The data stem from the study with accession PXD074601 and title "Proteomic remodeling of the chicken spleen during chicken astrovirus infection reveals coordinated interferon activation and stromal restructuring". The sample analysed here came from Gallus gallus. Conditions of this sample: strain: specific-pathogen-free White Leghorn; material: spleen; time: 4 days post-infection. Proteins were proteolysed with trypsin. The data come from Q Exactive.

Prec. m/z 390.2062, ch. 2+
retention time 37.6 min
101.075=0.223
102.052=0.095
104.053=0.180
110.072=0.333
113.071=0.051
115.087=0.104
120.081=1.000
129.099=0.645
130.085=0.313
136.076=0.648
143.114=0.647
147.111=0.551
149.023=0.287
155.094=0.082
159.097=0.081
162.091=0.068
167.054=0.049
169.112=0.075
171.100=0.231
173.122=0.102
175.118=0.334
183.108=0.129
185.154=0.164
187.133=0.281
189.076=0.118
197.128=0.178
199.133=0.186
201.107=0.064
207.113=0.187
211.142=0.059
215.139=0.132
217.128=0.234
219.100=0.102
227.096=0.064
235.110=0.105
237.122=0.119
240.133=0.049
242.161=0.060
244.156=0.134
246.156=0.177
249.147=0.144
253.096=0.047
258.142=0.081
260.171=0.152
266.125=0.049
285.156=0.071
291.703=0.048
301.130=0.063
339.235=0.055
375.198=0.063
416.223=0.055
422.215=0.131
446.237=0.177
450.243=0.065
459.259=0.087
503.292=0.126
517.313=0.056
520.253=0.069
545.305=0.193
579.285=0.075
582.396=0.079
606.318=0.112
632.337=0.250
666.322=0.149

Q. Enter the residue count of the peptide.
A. 7 amino acid residues.

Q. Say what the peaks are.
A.
  175.118 y(1)
  246.156 y(2)
  375.198 y(3)
  446.237 y(4)
  545.305 y(5)
  632.337 y(6)
  235.110 b(2)
  207.113 a(2)
  120.081 imm F

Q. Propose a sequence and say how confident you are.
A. FSVAEAR
Confidence: very strong

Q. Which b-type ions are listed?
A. b2.

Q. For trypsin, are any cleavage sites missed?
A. It has none.

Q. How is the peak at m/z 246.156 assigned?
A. m/z 246.156 is labelled y(2), which refers to the last 2 residues (AR), charge 1+.

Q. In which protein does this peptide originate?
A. Putative helicase MOV-10 (MOV10, Q5ZKD7), residues 4 to 10.